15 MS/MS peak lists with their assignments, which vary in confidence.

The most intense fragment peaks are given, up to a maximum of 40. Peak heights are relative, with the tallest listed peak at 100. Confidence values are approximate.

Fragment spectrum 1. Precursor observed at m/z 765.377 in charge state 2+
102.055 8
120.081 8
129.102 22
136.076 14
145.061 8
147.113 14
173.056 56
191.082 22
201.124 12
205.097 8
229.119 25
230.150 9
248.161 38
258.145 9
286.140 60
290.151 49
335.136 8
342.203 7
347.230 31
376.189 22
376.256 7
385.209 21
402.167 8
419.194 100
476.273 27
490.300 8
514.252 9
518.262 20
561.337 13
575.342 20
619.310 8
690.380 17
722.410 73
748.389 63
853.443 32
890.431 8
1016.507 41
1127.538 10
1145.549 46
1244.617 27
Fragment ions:
* 147.113 = y1 +K
* 248.161 = y2 +T
* 376.256 = y3 +K
* 490.300 = y4 +N
* 561.337 = y5 +A
* 690.380 = y6 +E
* 853.443 = y7 +Y
* 1016.507 = y8 +Y
* 1145.549 = y9 +E
* 1244.617 = y10 +V
* 129.102 = y1-H2O
* 230.150 = y2-H2O
* 1127.538 = y9-H2O
* 342.203 = int(IVE)
* 102.055 = immonium E
* 136.076 = immonium Y
Top hit: (ac)-EIVEYYEANKTK isolated at M+1
Conf.: strong
Backbone bonds with an ion: 10 of 11

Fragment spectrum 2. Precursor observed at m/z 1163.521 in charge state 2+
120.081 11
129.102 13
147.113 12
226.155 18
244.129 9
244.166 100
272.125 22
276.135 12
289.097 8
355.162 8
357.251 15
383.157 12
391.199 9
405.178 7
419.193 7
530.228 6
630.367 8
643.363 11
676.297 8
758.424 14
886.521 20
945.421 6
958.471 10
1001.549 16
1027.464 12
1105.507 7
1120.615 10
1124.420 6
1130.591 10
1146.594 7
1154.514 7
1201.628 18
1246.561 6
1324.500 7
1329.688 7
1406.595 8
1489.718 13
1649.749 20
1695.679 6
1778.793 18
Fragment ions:
* 147.113 = y1 +K
* 244.166 = y2 +P
* 357.251 = y3 +L
* 630.367 = y5 +C(cam)L
* 758.424 = y7 +GA
* 886.521 = y8 +K
* 1001.549 = y9 +D
* 1130.591 = y10 +E
* 1201.628 = y11 +A
* 1329.688 = y12 +Q
* 1489.718 = y13 +C(cam)
* 1649.749 = y14 +C(cam)
* 1778.793 = y15 +E
* 1027.464 = y17^2+ +FQ
* 1105.507 = y19^2+ +GV
* 272.125 = b3 +N(deam)GV
* 419.193 = b4 +F
* 676.297 = b6 +QE
* 1124.420 = b9 +C(cam)C(cam)Q
* 1324.500 = b11 +AE
* 1695.679 = b15
* 129.102 = y1-H2O
* 226.155 = y2-H2O
* 945.421 = y16-NH3^2+
* 530.228 = b5-NH3
* 244.129 = a3
* 391.199 = a4
* 1154.514 = p-NH3^2+
* 276.135 = int(FQ)
* 289.097 = int(C(cam)Q)
* 405.178 = int(FQE)
* 120.081 = immonium F
Top hit: N(deam)GVFQEC(cam)C(cam)QAEDKGAC(cam)LLPK isolated at M+1
Conf.: very strong
Backbone bonds with an ion: 16 of 19

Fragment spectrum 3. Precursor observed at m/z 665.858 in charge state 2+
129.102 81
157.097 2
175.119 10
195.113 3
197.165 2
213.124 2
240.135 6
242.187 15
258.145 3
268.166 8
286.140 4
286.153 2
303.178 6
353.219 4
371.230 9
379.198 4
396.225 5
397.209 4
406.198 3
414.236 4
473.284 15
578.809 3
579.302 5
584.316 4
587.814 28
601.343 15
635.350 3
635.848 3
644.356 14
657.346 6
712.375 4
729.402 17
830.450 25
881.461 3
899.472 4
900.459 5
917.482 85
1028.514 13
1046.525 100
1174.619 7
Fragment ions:
* 175.119 = y1 +R
* 303.178 = y2 +Q
* 473.284 = y4 +GI
* 830.450 = y7 +TQQ
* 917.482 = y8 +S
* 1046.525 = y9 +E
* 1174.619 = y10 +K
* 587.814 = y10^2+
* 286.153 = y2-NH3
* 584.316 = y5-NH3
* 899.472 = y8-H2O
* 900.459 = y8-NH3
* 1028.514 = y9-H2O
* 578.809 = y10-H2O^2+
* 579.302 = y10-NH3^2+
* 240.135 = int(KE-H2O)
* 258.145 = int(KE)
Top hit: (ac)-LKESTQQGIQR isolated at M+1
Conf.: strong
Backbone bonds with an ion: 7 of 10

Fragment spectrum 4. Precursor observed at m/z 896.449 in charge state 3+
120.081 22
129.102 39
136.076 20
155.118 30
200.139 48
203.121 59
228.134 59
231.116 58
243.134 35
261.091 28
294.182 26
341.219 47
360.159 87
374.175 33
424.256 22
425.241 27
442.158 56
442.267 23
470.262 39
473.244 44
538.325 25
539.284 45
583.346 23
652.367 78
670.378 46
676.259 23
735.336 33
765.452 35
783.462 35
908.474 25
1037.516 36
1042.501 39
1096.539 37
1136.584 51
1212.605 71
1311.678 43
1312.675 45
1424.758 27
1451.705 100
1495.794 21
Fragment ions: no ion series assigned
Top hit: not identified

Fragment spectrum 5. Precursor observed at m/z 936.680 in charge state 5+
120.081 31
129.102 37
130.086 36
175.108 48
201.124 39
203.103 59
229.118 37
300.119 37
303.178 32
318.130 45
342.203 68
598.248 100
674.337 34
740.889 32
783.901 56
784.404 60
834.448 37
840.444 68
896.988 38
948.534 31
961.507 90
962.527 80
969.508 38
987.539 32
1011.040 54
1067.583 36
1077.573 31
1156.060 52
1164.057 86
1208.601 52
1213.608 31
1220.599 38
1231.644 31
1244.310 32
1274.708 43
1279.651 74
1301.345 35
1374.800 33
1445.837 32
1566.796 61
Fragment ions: no ion series assigned
Top hit: no peptide assigned

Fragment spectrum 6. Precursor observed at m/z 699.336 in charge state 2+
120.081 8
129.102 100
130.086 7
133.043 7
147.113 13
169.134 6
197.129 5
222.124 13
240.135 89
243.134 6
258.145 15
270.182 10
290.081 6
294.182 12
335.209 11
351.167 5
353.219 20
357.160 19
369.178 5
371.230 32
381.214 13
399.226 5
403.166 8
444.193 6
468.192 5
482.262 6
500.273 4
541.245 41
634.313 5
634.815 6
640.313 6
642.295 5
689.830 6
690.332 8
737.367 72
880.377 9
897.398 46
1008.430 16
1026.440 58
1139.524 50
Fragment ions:
* 147.113 = y1 +K
* 294.182 = y2 +F
* 381.214 = y3 +S
* 541.245 = y4 +C(cam)
* 640.313 = y5 +V
* 737.367 = y6 +P
* 897.398 = y7 +C(cam)
* 1026.440 = y8 +E
* 1139.524 = y9 +I
* 634.313 = y10^2+ +K
* 258.145 = b2 +EK
* 371.230 = b3 +I
* 500.273 = b4 +E
* 129.102 = y1-H2O
* 130.086 = y1-NH3
* 880.377 = y7-NH3
* 1008.430 = y8-H2O
* 240.135 = b2-H2O
* 353.219 = b3-H2O
* 482.262 = b4-H2O
* 642.295 = b5-H2O
* 689.830 = p-H2O^2+
* 169.134 = int(PV-CO)
* 197.129 = int(PV)
* 243.134 = int(IE)
* 290.081 = int(EC(cam))
* 357.160 = int(C(cam)PV)
* 403.166 = int(IEC(cam))
* 444.193 = int(PVC(cam)S)
* 120.081 = immonium F
* 133.043 = immonium C(cam)
* 634.815 = y10^2+ isotope
* 690.332 = p-H2O^2+ isotope
Top hit: EKIEC(cam)PVC(cam)SFK isolated at M+1
Conf.: very strong
Backbone bonds with an ion: 10 of 10

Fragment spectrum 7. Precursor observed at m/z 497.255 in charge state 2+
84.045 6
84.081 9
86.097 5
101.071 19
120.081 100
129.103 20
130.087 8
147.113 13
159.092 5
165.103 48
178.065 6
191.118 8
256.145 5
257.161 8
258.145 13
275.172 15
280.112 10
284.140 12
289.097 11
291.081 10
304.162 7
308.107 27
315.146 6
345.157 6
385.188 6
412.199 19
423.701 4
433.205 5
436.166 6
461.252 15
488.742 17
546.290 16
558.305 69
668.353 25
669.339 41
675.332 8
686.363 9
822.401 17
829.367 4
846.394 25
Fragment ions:
* 147.113 = y1 +K
* 275.172 = y2 +Q
* 461.252 = y3 +W
* 256.145 = b2 +(ac)-GR
* 385.188 = b3 +E
* 846.394 = b6 +FWQ
* 423.701 = b6^2+
* 129.103 = y1-H2O
* 130.087 = y1-NH3
* 257.161 = y2-H2O
* 258.145 = y2-NH3
* 829.367 = b6-NH3
* 84.045 = immonium E-H2O
* 84.081 = immonium K-NH3
* 101.071 = immonium Q
* 120.081 = immonium F
* 159.092 = immonium W
Top hit: (ac)-GREFWQK isolated at M+1
Conf.: very strong
Backbone bonds with an ion: 5 of 6

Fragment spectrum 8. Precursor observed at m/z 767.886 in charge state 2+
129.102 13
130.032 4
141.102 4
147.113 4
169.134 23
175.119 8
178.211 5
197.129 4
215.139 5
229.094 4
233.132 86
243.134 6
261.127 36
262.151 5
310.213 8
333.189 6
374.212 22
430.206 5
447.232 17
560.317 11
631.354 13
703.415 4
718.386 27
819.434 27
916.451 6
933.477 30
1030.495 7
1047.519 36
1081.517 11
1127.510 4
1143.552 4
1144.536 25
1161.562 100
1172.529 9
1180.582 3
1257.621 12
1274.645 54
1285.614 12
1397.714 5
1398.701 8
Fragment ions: no ion series assigned
Top hit: none found

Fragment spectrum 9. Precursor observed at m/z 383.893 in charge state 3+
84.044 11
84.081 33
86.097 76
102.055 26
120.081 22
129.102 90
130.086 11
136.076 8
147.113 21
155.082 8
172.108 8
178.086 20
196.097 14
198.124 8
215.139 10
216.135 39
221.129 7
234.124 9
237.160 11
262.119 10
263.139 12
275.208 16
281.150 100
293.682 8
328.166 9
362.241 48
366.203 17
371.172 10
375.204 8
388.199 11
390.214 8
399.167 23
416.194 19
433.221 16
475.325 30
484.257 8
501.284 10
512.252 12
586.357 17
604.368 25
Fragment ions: no ion series assigned
Top hit: not identified

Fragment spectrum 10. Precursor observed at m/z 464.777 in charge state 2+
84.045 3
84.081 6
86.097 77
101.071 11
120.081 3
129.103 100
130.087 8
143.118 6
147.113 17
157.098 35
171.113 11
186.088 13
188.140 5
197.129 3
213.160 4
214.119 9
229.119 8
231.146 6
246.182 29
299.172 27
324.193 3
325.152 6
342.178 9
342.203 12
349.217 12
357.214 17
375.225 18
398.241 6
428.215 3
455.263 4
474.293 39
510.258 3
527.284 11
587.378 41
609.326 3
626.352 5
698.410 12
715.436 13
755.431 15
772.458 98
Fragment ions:
* 147.113 = y1 +K
* 246.182 = y2 +V
* 375.225 = y3 +E
* 474.293 = y4 +V
* 587.378 = y5 +I
* 715.436 = y6 +Q
* 772.458 = y7 +G
* 129.103 = y1-H2O
* 130.087 = y1-NH3
* 357.214 = y3-H2O
* 698.410 = y6-NH3
* 349.217 = y6-H2O^2+
* 755.431 = y7-NH3
* 186.088 = int(GQ)
* 213.160 = int(IV)
* 229.119 = int(VE)
* 299.172 = int(GQI)
* 324.193 = int(IVE-H2O)
* 342.203 = int(IVE)
* 398.241 = int(GQIV)
* 84.045 = immonium E-H2O
* 84.081 = immonium K-NH3
* 86.097 = immonium L/I
* 101.071 = immonium Q
Top hit: (ac)-LGQIVEVK isolated at M+1
Conf.: strong
Backbone bonds with an ion: 7 of 7

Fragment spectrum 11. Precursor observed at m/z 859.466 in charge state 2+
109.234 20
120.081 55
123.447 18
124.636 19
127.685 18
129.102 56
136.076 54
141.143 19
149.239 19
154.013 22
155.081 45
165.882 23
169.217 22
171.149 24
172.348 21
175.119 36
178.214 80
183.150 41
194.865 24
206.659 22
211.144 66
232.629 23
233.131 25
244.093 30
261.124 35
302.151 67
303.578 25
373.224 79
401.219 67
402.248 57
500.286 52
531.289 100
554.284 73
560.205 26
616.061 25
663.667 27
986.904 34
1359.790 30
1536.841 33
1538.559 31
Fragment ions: no ion series assigned
Top hit: unassigned

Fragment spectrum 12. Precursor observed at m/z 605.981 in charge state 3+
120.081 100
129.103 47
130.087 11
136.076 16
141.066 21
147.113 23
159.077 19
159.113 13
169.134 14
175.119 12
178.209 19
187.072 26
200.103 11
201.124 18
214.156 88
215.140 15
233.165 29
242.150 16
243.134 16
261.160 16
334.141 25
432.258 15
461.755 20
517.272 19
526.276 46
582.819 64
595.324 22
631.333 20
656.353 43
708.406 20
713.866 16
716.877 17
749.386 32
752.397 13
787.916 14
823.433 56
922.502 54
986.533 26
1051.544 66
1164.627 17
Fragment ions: no ion series assigned
Top hit: unknown

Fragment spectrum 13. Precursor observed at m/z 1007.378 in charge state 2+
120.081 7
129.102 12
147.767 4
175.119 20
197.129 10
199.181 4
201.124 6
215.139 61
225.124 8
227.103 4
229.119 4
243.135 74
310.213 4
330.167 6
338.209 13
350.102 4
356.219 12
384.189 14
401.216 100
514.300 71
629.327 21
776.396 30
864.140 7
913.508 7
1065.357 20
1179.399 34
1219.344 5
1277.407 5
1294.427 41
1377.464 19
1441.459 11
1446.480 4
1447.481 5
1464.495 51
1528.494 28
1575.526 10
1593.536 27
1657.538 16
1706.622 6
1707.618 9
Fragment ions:
* 175.119 = y1 +R
* 401.216 = y3 +PE
* 514.300 = y4 +L
* 629.327 = y5 +D
* 776.396 = y6 +F
* 225.124 = b2 +(pyro)-EL
* 338.209 = b3 +L
* 384.189 = y3-NH3
* 197.129 = a2
* 310.213 = a3
* 356.219 = int(LLE)
* 120.081 = immonium F
Top hit: (pyro)-ELLES(ph)MDN(deam)Y(ph)FDLPER
Conf.: moderate
Could also be: (pyro)-ELLES(ph)MDNY(ph)FDLPER isolated at M+1 - very weak
The extra dalton could be deamidation or an isotope peak.

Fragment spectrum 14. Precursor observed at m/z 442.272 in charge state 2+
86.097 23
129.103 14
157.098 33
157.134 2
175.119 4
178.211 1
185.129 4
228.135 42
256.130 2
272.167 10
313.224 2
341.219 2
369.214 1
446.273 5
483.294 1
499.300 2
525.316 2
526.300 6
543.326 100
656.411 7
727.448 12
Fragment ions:
* 175.119 = y1 +R
* 446.273 = y4 +GTI
* 543.326 = y5 +P
* 272.167 = y5^2+
* 656.411 = y6 +I
* 727.448 = y7 +A
* 525.316 = y5-H2O
* 526.300 = y5-NH3
* 157.134 = int(AI-CO)
* 185.129 = int(AI)
* 256.130 = int(PGT)
* 369.214 = int(IPGT)
* 86.097 = immonium L/I
Top hit: (ac)-LAIPGTIR isolated at M+1
Conf.: strong
Backbone bonds with an ion: 5 of 7

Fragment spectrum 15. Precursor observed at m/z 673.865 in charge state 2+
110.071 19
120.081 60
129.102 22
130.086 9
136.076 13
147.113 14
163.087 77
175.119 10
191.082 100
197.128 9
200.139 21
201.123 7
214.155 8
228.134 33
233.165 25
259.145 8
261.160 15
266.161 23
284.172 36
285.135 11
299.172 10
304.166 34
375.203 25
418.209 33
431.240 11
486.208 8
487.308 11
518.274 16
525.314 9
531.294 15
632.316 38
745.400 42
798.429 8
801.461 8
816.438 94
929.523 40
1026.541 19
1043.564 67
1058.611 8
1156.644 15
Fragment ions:
* 147.113 = y1 +K
* 284.172 = y2 +H
* 431.240 = y3 +F
* 518.274 = y4 +S
* 632.316 = y5 +N
* 745.400 = y6 +I
* 816.438 = y7 +A
* 929.523 = y8 +L
* 1043.564 = y9 +N
* 1156.644 = y10 +I
* 129.102 = y1-H2O
* 130.086 = y1-NH3
* 266.161 = y2-H2O
* 798.429 = y7-H2O
* 1026.541 = y9-NH3
* 200.139 = int(IN-CO)
* 228.134 = int(IN)
* 285.135 = int(FH)
* 299.172 = int(NLA)
* 486.208 = int(NSFH)
* 110.071 = immonium H
* 120.081 = immonium F
Top hit: (ac)-FINLAINSFHK isolated at M+1
Conf.: strong
Backbone bonds with an ion: 10 of 10

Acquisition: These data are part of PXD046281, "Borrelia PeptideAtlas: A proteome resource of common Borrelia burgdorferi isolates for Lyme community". The sample under study is from Borreliella burgdorferi.